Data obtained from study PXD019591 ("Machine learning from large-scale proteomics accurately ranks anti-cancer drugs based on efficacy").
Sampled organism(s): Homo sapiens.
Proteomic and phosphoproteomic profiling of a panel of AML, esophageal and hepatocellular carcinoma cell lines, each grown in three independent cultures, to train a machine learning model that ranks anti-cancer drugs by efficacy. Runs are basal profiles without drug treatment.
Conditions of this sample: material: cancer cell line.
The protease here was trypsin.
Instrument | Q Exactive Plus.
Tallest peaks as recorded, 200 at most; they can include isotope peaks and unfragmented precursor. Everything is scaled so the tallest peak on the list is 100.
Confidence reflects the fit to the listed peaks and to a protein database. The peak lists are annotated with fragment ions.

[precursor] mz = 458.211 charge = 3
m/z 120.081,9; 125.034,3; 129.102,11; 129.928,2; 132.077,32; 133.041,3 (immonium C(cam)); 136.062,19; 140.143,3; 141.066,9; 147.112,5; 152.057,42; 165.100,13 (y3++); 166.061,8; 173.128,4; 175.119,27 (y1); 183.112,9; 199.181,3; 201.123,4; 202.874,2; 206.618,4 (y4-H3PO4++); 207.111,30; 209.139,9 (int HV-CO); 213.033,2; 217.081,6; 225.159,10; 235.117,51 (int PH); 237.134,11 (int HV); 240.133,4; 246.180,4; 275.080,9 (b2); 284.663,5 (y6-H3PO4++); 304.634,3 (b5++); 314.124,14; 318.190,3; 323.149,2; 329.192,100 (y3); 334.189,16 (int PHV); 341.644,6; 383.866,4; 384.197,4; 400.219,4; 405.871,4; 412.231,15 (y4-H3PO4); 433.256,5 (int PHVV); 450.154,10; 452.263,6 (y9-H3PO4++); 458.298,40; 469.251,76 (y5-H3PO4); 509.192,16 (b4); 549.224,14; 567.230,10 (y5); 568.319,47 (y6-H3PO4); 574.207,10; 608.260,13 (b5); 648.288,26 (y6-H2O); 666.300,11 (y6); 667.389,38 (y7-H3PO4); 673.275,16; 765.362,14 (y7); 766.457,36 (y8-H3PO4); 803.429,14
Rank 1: NC(cam)PHVVVGT(ph)PGR (confident, 99%)
Modified residues: carbamidomethylation on C2 and phosphorylation on T9 | Molecular formula: C54H90N19O19PS | Share of listed intensity explained: 61% | Backbone bonds with an ion: 7 of 11 | Source protein: ATP-dependent RNA helicase DDX39A (DDX39A, O00148) | Species: Homo sapiens